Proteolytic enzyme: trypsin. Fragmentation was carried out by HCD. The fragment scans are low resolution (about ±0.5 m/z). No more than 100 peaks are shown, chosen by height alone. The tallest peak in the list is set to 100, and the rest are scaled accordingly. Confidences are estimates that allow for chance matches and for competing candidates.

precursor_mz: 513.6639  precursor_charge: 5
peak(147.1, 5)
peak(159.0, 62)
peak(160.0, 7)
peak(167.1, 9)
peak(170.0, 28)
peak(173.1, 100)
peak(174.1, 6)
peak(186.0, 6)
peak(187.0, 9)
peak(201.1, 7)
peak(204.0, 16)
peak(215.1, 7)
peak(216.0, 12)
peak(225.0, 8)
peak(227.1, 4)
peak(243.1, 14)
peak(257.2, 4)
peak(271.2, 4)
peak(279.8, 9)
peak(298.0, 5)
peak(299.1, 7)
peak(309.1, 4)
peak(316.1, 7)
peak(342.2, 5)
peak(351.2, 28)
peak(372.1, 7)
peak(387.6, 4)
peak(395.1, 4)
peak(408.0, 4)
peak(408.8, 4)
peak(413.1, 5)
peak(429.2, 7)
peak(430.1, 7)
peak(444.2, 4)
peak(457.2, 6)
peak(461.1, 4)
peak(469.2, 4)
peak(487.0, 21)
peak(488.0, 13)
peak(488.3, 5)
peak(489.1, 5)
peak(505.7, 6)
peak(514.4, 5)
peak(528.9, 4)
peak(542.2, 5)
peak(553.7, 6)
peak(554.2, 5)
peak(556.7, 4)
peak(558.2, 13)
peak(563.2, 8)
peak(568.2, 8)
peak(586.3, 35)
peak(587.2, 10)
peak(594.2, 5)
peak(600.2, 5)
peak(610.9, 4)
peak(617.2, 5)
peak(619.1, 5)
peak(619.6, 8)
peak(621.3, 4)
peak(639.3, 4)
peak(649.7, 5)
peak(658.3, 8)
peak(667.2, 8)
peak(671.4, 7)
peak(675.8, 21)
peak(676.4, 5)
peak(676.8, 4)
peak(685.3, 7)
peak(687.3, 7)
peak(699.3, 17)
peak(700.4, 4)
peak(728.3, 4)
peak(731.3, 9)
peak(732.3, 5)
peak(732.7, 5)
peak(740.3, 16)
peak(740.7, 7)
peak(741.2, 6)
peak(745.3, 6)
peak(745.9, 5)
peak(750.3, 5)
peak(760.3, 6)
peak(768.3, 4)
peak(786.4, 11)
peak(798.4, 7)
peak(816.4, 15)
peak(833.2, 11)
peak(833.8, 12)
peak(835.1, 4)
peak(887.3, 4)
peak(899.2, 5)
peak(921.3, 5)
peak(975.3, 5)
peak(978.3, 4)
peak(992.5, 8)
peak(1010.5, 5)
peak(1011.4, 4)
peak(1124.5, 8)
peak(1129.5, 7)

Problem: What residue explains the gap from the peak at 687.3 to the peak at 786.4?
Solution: The gap equals 99.1 and corresponds to valine (V), which has a residue mass of 99.1.

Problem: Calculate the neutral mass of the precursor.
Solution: The value is 2563.283 Da, the product of (m/z − 1.00728) and 5.

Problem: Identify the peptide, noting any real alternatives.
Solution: TVGGKEDVIWELLNH[Carbamidomethyl]AQEHFGK
Posterior probability: 0.90
Other contenders: none found

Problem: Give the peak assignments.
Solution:
147.1: y1
159.0: imm W
173.1: a2
187.0: y2-NH3
201.1: b2
204.0: y2
351.2: y3
600.2: y5-NH3
617.2: y5
675.8: y11^2
687.3: b7
728.3: y6-NH3
731.3: y12-H2O^2
740.3: y12^2
745.3: y6
768.3: b8-H2O
786.4: b8
816.4: y7
833.8: y13^2
992.5: y8-H2O
1124.5: y9

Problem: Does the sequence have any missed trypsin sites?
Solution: 1, namely after K5.

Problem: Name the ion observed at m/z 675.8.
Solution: What appears at m/z 675.8 is y11^2, namely the last 11 residues (LLNHAQEHFGK), charge 2+.

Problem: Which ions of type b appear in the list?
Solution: b2, b7 and b8.